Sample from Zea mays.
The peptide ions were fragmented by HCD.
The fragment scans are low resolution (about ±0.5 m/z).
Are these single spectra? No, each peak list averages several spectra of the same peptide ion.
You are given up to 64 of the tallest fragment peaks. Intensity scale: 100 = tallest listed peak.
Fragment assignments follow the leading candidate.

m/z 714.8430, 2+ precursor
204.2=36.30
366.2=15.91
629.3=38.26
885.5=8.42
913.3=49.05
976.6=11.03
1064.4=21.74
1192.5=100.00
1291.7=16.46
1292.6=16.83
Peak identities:
204.2,y2 +GK
629.3,y7
976.6,y10 +MSE
1192.5,y12 +ES
1291.7,y13 +V
366.2,b3 +HVE
913.3,b8
885.5,a8
1292.6,y13 isotope
Sequence: HVESMSELPSGAGK
Probability correct: 99%
Not ruled out: -
PTMs: none
Molecular formula: C59H97N17O22S
Intensity explained: 93%
Cleavages seen: 7 of 13
Order taken from the database: M5-E7, P9-A12, G13-K14